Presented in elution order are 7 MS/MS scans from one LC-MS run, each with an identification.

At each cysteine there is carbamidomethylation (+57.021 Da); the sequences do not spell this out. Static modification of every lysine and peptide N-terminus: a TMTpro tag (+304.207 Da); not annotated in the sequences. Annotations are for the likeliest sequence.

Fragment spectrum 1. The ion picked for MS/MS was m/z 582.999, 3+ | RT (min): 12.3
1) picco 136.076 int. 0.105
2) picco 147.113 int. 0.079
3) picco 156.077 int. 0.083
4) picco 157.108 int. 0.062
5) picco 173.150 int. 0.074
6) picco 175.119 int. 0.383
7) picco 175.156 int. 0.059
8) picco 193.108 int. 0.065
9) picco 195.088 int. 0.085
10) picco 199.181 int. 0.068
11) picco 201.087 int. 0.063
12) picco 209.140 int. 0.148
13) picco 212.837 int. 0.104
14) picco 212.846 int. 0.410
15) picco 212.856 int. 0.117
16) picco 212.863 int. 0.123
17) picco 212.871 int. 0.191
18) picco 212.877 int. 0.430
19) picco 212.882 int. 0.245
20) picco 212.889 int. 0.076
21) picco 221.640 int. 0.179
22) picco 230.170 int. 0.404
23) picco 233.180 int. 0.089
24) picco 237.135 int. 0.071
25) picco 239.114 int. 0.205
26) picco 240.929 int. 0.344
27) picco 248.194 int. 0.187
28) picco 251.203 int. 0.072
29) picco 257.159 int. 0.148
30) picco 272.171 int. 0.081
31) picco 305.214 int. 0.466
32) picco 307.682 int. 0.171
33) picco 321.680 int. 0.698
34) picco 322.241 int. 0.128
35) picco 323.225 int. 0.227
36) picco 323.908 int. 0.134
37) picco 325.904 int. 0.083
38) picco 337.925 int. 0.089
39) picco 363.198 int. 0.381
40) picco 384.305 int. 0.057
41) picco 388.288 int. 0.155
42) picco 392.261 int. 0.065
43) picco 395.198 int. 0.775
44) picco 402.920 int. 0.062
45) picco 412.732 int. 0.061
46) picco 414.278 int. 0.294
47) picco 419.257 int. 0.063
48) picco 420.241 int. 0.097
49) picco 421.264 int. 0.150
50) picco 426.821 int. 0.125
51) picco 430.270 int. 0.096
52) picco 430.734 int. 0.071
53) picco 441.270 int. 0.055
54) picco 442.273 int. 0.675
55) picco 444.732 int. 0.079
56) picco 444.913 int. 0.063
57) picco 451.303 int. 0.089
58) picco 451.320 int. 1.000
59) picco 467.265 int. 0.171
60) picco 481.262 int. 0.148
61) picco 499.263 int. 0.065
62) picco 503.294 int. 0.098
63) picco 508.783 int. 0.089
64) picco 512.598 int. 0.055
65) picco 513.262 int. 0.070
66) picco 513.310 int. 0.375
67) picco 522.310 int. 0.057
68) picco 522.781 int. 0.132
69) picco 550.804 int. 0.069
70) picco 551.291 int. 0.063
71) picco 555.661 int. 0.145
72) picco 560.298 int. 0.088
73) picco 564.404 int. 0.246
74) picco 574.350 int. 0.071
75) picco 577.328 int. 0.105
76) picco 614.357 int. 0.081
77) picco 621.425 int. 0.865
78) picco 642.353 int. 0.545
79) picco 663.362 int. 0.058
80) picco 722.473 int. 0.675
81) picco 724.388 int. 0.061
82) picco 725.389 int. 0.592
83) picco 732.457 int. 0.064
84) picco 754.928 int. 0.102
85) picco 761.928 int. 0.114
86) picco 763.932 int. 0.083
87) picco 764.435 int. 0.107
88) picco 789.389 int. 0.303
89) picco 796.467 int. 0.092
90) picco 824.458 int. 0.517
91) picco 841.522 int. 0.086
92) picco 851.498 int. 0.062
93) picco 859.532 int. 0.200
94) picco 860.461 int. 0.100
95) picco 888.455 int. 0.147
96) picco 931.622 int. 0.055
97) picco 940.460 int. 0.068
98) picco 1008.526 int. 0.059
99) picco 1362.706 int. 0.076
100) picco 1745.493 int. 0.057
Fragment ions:
y1 +K	451.32
y2 +L	564.40
y3 +G	621.43
y4 +T	722.47
y5 +H	859.53
y5++	430.27
b1 +H	442.27
b1++	221.64
b2 +A	513.31
b2++	257.16
b3 +E	642.35
b3++	321.68
b4 +M[Oxidation]	789.39
b4++	395.20
b5 +V	888.46
b5++	444.73
b6++ +H	513.26
y5-H2O	841.52
y5-H2O++	421.26
b4-CH4SO	725.39
b5-CH4SO	824.46
a1	414.28
a3	614.36
a5	860.46
precursor-NH3+++	577.33
internal AE	201.09
internal VH-CO	209.14
internal VH	237.14
internal HT	239.11
whole tag	305.21
Proposed peptide: HAEM[Oxidation]VHTGLK (firm)
Formula: C64[13C]14H129N17[15N]4O21S
Protein match: Adenylyl cyclase-associated protein 1 (Cap1, Q08163)

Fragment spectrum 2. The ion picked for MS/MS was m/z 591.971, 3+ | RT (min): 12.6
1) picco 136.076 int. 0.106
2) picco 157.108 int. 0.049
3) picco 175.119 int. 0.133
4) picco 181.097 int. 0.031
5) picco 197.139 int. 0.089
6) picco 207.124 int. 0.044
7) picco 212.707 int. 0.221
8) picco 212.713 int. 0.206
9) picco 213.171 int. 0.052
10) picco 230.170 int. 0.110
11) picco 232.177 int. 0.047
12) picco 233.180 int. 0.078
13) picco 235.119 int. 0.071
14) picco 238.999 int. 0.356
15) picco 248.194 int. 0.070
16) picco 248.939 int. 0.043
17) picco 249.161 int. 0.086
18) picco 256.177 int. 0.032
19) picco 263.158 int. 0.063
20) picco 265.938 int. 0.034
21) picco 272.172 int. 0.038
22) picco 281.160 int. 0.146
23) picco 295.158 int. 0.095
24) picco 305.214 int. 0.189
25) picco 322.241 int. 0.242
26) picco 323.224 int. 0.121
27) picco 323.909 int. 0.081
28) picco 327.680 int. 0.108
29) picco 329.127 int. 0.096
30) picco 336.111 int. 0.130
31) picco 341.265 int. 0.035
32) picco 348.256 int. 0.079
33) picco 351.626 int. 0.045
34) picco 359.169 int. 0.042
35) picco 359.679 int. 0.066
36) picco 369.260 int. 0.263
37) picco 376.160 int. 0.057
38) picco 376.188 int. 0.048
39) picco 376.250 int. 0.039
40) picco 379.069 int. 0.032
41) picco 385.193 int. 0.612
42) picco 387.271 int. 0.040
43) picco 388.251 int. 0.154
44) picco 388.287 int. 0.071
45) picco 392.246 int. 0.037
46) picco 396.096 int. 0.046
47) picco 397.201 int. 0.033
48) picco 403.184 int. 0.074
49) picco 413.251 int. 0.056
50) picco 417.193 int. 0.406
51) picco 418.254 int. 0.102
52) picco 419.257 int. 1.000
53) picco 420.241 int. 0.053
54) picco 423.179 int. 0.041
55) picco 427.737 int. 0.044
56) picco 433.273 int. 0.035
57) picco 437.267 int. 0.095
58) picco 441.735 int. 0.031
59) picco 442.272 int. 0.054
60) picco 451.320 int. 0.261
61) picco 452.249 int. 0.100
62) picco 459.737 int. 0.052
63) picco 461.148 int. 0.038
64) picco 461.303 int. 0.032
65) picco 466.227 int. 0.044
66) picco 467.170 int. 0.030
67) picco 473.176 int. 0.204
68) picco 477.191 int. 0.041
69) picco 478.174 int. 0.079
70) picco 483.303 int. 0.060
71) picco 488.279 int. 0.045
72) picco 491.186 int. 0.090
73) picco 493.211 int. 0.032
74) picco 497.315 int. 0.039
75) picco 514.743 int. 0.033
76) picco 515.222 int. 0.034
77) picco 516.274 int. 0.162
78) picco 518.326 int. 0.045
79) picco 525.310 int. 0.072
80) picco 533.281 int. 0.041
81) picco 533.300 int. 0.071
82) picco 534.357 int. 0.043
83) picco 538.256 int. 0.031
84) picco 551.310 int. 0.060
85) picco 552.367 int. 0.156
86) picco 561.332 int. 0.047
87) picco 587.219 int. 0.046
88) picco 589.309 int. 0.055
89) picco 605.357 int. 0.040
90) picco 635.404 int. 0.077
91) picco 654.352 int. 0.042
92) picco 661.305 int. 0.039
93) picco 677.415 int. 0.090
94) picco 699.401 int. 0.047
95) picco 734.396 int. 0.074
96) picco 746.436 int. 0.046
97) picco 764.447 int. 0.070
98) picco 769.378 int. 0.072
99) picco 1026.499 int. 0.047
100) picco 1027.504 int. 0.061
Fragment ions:
y1 +K	451.32
y2 +T	552.37
y3 +M[Oxidation]	699.40
b1 +M[Oxidation]	452.25
b2 +H	589.31
b2++	295.16
b3++ +E	359.68
b4++ +D	417.19
b6++ +IE	538.26
y2-H2O	534.36
y3-CH4SO	635.40
y4-CH4SO	764.45
b2-CH4SO	525.31
b3-CH4SO	654.35
b4-CH4SO	769.38
whole tag	305.21
Proposed peptide: M[Oxidation]HEDIEM[Oxidation]TK (good)
Formula: C62[13C]14H126N14[15N]4O25S2

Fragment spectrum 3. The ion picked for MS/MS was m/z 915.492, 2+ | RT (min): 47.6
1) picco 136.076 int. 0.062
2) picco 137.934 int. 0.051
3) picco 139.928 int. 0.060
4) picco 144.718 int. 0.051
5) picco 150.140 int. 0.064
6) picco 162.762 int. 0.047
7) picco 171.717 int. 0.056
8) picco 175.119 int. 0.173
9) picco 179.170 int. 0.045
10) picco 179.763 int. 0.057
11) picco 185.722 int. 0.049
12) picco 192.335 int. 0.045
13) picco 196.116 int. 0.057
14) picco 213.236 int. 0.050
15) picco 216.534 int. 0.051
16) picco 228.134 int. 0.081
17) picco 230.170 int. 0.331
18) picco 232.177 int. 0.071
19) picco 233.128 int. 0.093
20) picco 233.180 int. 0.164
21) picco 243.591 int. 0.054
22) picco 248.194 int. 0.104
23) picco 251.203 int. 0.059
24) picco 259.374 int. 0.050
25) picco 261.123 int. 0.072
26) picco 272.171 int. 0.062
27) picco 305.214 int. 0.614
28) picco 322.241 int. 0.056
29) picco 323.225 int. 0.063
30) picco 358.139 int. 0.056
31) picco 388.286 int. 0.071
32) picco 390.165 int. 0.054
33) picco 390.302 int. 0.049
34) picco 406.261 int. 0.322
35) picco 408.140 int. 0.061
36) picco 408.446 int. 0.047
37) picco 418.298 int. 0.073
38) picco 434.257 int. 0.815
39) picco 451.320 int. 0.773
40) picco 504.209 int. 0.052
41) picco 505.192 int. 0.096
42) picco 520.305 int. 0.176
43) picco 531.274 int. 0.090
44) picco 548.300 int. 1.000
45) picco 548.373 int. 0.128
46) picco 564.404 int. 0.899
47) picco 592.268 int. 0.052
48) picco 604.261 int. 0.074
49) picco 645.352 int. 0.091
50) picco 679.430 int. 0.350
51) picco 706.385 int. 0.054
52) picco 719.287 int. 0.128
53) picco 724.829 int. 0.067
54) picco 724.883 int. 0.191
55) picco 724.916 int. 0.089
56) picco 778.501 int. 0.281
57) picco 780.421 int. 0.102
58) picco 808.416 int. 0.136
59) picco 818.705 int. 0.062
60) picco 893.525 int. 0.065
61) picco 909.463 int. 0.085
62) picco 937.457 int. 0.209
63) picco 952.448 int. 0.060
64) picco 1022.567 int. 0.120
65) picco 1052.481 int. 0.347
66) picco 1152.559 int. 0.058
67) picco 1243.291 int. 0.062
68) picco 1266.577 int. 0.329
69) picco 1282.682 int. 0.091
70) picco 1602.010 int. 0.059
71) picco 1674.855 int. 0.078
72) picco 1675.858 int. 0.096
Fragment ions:
y1 +K	451.32
y2 +L	564.40
y3 +D	679.43
y4 +V	778.50
y5 +D	893.53
y6 +E	1022.57
y8 +PY	1282.68
b1 +E	434.26
b2 +N	548.30
b3 +P	645.35
b4 +Y	808.42
b5 +E	937.46
b6 +D	1052.48
b8 +VD	1266.58
b2-NH3	531.27
a1	406.26
a2	520.31
a4	780.42
a5	909.46
internal PY-CO	233.13
internal PY	261.12
internal PYE	390.17
internal YED	408.14
internal NPYE	504.21
internal PYED	505.19
internal PYEDV	604.26
internal PYEDVD	719.29
immonium Y	136.08
whole tag	305.21
Proposed peptide: ENPYEDVDLK (firm)
Formula: C69[13C]14H130N14[15N]4O27

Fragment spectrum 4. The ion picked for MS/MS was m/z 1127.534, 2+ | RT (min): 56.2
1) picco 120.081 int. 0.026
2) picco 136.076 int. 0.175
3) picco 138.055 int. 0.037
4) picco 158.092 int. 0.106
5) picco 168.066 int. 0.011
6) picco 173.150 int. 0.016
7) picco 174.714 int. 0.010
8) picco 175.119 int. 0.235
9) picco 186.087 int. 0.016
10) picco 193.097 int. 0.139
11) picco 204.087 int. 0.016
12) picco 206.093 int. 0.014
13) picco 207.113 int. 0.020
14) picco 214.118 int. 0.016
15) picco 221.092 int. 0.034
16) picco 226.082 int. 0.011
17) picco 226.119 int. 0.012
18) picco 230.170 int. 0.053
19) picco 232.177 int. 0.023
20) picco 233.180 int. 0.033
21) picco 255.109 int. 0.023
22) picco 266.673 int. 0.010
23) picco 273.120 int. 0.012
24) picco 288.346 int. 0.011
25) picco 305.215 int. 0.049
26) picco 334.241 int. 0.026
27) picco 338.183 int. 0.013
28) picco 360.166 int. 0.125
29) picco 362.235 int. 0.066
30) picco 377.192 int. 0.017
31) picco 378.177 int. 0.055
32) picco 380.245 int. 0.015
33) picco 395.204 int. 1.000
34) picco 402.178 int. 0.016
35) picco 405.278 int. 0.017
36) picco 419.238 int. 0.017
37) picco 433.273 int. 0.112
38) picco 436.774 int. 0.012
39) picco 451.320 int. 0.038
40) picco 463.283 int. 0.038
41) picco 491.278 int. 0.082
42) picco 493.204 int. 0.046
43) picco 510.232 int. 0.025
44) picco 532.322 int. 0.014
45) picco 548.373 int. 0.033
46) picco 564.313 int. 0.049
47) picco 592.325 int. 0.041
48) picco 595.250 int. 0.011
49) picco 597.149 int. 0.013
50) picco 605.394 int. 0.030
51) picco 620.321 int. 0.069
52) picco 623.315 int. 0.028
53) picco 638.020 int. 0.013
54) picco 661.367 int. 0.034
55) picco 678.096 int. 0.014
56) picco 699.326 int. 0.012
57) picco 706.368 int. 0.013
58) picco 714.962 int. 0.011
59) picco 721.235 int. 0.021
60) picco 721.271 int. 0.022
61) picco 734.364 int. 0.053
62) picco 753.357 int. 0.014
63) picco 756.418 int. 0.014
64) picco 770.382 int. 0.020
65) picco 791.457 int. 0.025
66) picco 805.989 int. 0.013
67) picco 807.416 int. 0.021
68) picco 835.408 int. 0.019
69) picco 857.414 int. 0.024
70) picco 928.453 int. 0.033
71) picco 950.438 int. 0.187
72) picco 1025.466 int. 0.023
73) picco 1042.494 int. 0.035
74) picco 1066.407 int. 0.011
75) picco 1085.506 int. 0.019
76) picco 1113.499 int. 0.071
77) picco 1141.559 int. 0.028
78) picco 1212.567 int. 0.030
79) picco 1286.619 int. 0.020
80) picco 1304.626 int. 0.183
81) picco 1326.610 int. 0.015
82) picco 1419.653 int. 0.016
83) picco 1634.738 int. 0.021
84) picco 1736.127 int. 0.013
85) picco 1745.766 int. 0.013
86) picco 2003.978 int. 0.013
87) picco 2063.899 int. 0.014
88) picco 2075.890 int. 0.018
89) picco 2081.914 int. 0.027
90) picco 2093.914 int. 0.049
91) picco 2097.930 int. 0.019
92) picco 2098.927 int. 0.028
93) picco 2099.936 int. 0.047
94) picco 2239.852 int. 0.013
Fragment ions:
y1 +R	175.12
y2 +Y	338.18
y3 +G	395.20
y4 +D	510.23
y5 +I	623.32
y6 +F	770.38
y7 +S	857.41
y8 +A	928.45
y9 +N	1042.49
y10 +V	1141.56
y11 +Y	1304.63
y12 +D	1419.65
y14 +NT	1634.74
b1 +G	362.24
b2 +E	491.28
b3 +E	620.32
b4 +N	734.36
b5 +T	835.41
b6 +D	950.44
b7 +Y	1113.50
b8 +V	1212.57
b9 +N	1326.61
y1-NH3	158.09
y3-H2O	377.19
y3-NH3	378.18
y4-NH3	493.20
y6-NH3	753.36
y9-NH3	1025.47
y11-H2O	1286.62
y15-H2O	1745.77
a1	334.24
a2	463.28
a3	592.33
a4	706.37
a5	807.42
a7	1085.51
internal NA	186.09
internal GY-CO	193.10
internal VN	214.12
internal GY	221.09
internal NAS-H2O	255.11
internal NAS	273.12
immonium F	120.08
immonium Y	136.08
whole tag	305.22
Proposed peptide: GEENTDYVNASFIDGYR (firm)
Formula: C92[13C]7H145N23[15N]2O35
Protein match: Receptor-type tyrosine-protein phosphatase alpha (Ptpra, A0A8J8YBN3)

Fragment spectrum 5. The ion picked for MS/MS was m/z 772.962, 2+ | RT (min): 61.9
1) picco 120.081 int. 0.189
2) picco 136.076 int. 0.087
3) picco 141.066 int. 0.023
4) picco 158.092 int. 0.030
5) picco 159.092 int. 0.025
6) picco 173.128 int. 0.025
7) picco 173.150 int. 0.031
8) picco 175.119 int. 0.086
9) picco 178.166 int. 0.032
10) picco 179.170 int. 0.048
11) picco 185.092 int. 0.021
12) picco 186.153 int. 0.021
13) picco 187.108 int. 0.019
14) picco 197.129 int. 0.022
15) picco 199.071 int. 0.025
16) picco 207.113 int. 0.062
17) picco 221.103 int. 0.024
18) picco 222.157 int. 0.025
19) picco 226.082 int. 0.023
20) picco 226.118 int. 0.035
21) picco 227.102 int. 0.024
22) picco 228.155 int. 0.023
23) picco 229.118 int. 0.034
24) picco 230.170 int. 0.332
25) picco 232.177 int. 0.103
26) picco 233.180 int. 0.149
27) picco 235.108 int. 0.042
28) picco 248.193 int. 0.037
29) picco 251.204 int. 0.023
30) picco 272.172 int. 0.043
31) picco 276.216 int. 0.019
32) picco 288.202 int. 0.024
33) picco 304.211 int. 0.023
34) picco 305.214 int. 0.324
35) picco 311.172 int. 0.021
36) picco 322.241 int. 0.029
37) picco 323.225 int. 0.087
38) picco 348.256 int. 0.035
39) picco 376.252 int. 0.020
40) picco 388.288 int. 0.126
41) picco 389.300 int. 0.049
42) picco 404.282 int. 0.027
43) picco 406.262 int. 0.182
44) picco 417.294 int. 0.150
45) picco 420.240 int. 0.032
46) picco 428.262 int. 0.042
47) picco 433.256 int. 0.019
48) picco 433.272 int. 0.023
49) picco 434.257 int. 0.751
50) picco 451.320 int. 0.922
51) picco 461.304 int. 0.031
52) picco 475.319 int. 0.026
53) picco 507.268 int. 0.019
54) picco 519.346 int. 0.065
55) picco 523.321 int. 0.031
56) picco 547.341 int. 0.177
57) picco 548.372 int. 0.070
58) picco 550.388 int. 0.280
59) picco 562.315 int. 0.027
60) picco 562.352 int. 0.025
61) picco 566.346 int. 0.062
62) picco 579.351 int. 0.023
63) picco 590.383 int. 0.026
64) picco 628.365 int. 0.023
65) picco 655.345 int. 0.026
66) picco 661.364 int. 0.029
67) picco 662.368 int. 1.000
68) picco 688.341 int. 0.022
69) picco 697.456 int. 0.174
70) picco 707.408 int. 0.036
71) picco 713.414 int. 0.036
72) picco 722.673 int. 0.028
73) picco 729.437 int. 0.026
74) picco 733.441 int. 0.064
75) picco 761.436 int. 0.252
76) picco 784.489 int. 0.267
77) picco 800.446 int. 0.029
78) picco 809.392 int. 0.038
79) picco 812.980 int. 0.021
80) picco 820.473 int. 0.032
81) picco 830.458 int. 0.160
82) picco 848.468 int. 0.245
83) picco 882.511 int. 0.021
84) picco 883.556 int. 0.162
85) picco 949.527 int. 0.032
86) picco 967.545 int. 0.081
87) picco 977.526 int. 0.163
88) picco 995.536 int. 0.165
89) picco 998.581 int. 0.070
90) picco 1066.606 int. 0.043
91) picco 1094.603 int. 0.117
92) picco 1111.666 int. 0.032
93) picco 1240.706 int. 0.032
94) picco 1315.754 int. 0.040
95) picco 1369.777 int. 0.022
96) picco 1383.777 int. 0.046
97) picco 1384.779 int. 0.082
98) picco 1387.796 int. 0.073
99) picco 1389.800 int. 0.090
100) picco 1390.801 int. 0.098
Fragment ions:
y1 +K	451.32
y2 +V	550.39
y3 +F	697.46
y4 +S	784.49
y5 +V	883.56
y6 +D	998.58
y7 +I	1111.67
b1 +E	434.26
b2 +I	547.34
b3 +D	662.37
b4 +V	761.44
b5 +S	848.47
b6 +F	995.54
b7 +V	1094.60
y5-H2O++	433.27
b5-H2O	830.46
b6-H2O	977.53
a1	406.26
a2	519.35
a4	733.44
a5	820.47
a6	967.55
a7	1066.61
internal VS	187.11
internal SF-CO	207.11
internal ID	229.12
internal SF	235.11
immonium F	120.08
whole tag	305.21
Proposed peptide: EIDVSFVK (firm)
Formula: C59[13C]14H119N11[15N]4O20

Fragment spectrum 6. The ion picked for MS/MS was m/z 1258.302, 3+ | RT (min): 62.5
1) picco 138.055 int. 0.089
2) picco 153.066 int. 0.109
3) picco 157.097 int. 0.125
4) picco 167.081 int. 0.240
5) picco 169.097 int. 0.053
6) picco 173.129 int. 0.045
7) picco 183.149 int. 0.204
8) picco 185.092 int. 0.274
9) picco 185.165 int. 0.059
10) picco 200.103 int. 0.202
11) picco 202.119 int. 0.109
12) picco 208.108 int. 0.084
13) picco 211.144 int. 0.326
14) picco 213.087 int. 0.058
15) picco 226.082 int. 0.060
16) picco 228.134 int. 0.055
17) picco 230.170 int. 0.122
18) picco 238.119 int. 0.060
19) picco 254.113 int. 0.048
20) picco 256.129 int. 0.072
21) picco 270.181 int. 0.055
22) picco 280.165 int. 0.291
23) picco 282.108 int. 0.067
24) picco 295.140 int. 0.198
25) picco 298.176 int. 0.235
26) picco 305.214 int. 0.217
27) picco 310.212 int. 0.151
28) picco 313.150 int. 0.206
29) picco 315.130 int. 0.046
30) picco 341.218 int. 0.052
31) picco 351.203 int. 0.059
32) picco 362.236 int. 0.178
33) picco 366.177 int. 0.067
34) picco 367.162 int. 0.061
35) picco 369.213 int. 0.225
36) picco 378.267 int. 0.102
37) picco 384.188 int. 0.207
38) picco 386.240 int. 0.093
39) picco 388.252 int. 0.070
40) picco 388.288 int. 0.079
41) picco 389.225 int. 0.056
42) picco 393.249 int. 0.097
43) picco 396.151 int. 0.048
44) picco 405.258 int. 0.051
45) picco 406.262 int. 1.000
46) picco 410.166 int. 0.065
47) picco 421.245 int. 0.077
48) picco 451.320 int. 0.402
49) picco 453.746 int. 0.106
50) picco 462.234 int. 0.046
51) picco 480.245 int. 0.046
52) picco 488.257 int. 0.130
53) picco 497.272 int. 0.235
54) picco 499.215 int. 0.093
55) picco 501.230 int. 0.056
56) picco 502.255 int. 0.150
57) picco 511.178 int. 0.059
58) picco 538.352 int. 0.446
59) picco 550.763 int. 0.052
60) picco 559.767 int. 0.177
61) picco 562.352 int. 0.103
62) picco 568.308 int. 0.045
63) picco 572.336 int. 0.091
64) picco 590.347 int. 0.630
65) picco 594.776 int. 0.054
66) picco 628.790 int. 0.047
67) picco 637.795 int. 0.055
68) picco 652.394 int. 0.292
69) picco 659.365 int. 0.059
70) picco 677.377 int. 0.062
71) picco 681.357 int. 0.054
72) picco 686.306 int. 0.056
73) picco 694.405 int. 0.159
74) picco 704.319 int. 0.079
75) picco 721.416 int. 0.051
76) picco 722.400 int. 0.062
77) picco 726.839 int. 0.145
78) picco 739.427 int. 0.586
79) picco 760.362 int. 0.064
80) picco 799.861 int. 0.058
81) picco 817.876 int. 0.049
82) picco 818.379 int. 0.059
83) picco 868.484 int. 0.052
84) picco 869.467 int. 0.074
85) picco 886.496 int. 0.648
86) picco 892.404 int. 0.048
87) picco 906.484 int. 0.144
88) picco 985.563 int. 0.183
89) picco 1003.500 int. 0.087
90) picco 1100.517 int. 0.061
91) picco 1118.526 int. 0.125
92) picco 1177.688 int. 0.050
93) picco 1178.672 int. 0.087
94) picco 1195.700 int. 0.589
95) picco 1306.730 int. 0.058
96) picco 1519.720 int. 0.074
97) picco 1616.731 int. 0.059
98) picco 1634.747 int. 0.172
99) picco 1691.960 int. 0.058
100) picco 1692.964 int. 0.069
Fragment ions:
y1 +K	451.32
y2 +S	538.35
y3 +N	652.39
y4 +S	739.43
y5 +F	886.50
y6 +V	985.56
y8 +PL	1195.70
y13	1691.96
b1 +T	406.26
b3 +PS	590.35
b4 +S	677.38
y4-H2O	721.42
y4-NH3	722.40
y5-H2O	868.48
y5-NH3	869.47
y8-H2O	1177.69
y8-NH3	1178.67
y9-NH3	1306.73
b3-H2O	572.34
b4-H2O	659.37
b7-CH4SO	1003.50
b8-CH4SO	1118.53
b12-CH4SO	1519.72
b13-CH4SO	1634.75
a1	378.27
a3	562.35
internal PS-CO	157.10
internal PS-H2O	167.08
internal AP	169.10
internal PL-CO	183.15
internal PS	185.09
internal QA	200.10
internal PL	211.14
internal DP	213.09
internal NL	228.13
internal APS-H2O	238.12
internal APS	256.13
internal PSL-H2O	280.17
internal PSQ-H2O	295.14
internal PSL	298.18
internal PLV	310.21
internal PSQ	313.15
internal APSL	369.21
internal PSQA	384.19
internal PSLAQ	497.27
whole tag	305.21
y13 isotope	1692.96
Proposed peptide: TPSSM[Oxidation]ENDSSNLDPSQAPSLAQPLVFSNSK (good)
Formula: C148[13C]14H260N38[15N]4O58S
Protein match: Ubiquitin associated protein 2-like (Ubap2l, A0A8I5ZUK2)

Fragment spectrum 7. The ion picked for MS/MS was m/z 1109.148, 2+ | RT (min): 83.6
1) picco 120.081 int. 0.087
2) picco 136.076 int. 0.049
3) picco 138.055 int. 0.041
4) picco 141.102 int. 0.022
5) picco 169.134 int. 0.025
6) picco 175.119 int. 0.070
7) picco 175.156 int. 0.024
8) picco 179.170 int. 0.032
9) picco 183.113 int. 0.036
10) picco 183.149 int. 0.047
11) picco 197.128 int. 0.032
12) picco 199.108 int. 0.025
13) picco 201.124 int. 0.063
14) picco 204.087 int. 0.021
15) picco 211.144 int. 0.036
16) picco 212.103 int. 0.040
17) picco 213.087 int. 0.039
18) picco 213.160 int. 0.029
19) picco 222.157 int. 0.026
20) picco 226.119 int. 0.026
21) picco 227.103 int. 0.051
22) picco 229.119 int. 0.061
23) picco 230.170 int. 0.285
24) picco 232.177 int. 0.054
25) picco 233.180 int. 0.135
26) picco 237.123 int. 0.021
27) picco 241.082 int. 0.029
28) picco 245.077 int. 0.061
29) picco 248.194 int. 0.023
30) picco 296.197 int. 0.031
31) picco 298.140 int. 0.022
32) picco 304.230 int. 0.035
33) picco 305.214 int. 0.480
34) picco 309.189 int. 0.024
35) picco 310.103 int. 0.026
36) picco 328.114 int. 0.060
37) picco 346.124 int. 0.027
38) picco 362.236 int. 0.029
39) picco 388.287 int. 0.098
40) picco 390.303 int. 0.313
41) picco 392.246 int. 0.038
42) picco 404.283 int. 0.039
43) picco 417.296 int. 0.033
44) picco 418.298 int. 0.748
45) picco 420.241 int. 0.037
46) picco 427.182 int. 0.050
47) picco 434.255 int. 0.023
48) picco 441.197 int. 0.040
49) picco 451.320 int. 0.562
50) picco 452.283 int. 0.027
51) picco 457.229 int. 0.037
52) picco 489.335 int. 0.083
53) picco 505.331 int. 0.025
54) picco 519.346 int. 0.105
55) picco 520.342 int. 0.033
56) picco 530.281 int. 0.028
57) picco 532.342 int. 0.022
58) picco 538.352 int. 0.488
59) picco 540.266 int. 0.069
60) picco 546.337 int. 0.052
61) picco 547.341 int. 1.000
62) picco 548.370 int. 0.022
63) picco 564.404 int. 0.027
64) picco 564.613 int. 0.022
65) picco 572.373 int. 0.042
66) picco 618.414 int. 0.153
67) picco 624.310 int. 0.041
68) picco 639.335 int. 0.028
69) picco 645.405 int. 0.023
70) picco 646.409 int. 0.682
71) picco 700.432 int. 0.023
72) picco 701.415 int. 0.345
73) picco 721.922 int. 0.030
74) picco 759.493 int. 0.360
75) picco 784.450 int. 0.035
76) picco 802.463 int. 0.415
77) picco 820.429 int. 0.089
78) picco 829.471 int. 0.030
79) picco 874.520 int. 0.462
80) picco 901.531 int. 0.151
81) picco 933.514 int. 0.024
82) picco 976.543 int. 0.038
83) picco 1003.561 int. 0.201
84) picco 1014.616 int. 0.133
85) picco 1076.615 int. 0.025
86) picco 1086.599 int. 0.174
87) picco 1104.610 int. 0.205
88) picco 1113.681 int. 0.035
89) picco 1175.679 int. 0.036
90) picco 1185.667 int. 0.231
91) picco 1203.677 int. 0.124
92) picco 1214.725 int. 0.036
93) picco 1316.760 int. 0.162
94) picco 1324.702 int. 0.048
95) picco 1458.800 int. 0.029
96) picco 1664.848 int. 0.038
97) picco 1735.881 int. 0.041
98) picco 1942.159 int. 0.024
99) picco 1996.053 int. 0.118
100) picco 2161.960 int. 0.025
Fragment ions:
y1 +K	451.32
y2 +S	538.35
y3 +Y	701.42
y4 +T	802.46
y5 +V	901.53
y6 +L	1014.62
y7 +V	1113.68
y8 +T	1214.73
y10 +DE	1458.80
b1 +L	418.30
b2 +E	547.34
b3 +V	646.41
b4 +I	759.49
b5 +D	874.52
b6 +E	1003.56
b7 +T	1104.61
b8 +V	1203.68
b9 +L	1316.76
y2-H2O	520.34
y4-H2O	784.45
b7-H2O	1086.60
b8-H2O	1185.67
a1	390.30
a2	519.35
a3	618.41
a7	1076.62
a8	1175.68
internal TV-H2O	183.11
internal TV	201.12
internal VI	213.16
internal EV	229.12
internal DE	245.08
internal DET-H2O	328.11
internal DET	346.12
internal EVID	457.23
immonium Y	136.08
whole tag	305.21
Proposed peptide: LEVIDETVLVTYSK (firm)
Formula: C89[13C]14H171N17[15N]4O31
Protein match: Cation-independent mannose-6-phosphate receptor (Igf2r, G3V824)

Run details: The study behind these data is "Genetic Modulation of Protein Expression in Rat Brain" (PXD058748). The sample was taken from Rattus norvegicus. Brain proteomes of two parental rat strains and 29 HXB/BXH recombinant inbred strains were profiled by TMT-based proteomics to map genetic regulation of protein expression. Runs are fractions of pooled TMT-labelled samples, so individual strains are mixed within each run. Protease used: trypsin. These are HCD spectra acquired on Orbitrap Fusion.